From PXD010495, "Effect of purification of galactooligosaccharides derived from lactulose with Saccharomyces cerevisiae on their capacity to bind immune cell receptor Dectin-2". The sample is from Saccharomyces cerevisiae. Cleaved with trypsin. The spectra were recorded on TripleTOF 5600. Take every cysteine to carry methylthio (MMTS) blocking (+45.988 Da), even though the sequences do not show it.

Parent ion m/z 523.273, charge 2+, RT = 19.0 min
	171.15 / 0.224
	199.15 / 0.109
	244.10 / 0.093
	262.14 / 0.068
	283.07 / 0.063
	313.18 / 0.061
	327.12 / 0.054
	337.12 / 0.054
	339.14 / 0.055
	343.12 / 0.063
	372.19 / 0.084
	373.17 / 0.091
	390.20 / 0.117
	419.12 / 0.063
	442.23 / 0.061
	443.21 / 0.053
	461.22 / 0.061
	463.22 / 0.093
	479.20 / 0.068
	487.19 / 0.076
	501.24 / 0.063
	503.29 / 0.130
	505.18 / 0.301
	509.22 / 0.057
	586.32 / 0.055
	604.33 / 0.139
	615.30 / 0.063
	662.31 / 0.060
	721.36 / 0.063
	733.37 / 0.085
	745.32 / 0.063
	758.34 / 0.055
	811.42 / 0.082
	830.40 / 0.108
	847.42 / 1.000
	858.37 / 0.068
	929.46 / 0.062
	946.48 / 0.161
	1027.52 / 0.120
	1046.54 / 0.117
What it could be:
1) VVNETIQDK - 99%
Elemental formula: C44H76N12O17
Intensity explained: 57%
Observed mass: 1044.531 Da
Residues the ladder does not order: D8-K9
Annotated peaks:
	171.15 / 0.224 [a2]
	199.15 / 0.109 [b2]
	244.10 / 0.093 [none]
	262.14 / 0.068 [y2]
	283.07 / 0.063 [none]
	313.18 / 0.061 [b3]
	327.12 / 0.054 [none]
	337.12 / 0.054 [none]
	339.14 / 0.055 [none]
	343.12 / 0.063 [none]
	372.19 / 0.084 [y3-H2O]
	373.17 / 0.091 [y3-NH3]
	390.20 / 0.117 [y3]
	419.12 / 0.063 [none]
	442.23 / 0.061 [b4]
	443.21 / 0.053 [none]
	461.22 / 0.061 [none]
	463.22 / 0.093 [none]
	479.20 / 0.068 [none]
	487.19 / 0.076 [none]
	501.24 / 0.063 [none]
	503.29 / 0.130 [y4]
	505.18 / 0.301 [none]
	509.22 / 0.057 [none]
	586.32 / 0.055 [y5-H2O]
	604.33 / 0.139 [y5]
	615.30 / 0.063 [none]
	662.31 / 0.060 [none]
	721.36 / 0.063 [none]
	733.37 / 0.085 [y6]
	745.32 / 0.063 [none]
	758.34 / 0.055 [none]
	811.42 / 0.082 [none]
	830.40 / 0.108 [y7-NH3]
	847.42 / 1.000 [y7]
	858.37 / 0.068 [none]
	929.46 / 0.062 [y8-NH3]
	946.48 / 0.161 [y8]
	1027.52 / 0.120 [none]
	1046.54 / 0.117 [none]